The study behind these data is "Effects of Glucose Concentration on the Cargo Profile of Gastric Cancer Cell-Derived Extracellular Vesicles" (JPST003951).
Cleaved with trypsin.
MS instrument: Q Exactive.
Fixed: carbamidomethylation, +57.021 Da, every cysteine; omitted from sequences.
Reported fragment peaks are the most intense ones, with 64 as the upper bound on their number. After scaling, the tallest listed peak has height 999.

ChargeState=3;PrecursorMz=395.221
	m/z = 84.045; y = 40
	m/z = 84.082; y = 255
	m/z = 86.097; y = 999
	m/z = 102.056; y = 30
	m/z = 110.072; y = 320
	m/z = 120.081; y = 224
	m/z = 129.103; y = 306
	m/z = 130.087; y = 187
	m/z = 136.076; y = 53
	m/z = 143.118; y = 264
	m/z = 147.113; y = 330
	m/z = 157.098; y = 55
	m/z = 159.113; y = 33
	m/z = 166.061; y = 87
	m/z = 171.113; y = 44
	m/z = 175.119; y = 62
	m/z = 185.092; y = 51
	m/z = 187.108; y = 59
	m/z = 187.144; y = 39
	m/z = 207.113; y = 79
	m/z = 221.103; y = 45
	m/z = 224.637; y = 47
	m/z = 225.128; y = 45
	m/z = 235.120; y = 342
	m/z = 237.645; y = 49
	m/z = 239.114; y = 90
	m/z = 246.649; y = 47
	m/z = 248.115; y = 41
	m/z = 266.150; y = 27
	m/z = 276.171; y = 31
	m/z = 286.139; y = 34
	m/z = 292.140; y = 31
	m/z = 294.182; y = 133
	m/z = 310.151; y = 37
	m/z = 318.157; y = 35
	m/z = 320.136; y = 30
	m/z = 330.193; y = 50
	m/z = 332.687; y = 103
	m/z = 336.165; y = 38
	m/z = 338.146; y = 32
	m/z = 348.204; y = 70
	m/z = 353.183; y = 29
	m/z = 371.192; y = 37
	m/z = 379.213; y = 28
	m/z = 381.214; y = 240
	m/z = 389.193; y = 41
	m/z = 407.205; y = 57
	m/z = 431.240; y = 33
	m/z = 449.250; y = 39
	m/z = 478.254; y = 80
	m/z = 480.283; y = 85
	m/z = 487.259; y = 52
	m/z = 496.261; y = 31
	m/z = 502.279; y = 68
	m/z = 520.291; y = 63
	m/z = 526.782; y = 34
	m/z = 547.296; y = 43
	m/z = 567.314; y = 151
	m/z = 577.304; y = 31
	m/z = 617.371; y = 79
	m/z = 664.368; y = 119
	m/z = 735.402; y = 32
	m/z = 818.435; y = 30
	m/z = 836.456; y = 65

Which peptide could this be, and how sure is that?
LPHTAPSVSFK (0.99)

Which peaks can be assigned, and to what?
* 147.113 = y1
* 294.182 = y2
* 381.214 = y3
* 480.283 = y4
* 567.314 = y5
* 664.368 = y6
* 332.687 = y6^2
* 735.402 = y7
* 836.456 = y8
* 487.259 = y9^2
* 348.204 = b3
* 449.250 = b4
* 225.128 = b4^2
* 520.291 = b5
* 129.103 = y1-18
* 130.087 = y1-17
* 276.171 = y2-18
* 818.435 = y8-18
* 478.254 = y9-18^2
* 526.782 = y10-18^2
* 330.193 = b3-18
* 431.240 = b4-18
* 502.279 = b5-18
* 157.098 = internal PS-28
* 159.113 = internal SV-28
* 185.092 = internal PS
* 187.108 = internal SV
* 221.103 = internal HT-18
* 235.120 = internal PH
* 239.114 = internal HT
* 292.140 = internal HTA-18
* 310.151 = internal HTA
* 318.157 = internal PHT-18
* 336.165 = internal PHT
* 371.192 = internal PSVS
* 407.205 = internal PHTA
* 84.082 = imm K-17
* 86.097 = imm L/I
* 110.072 = imm H
* 120.081 = imm F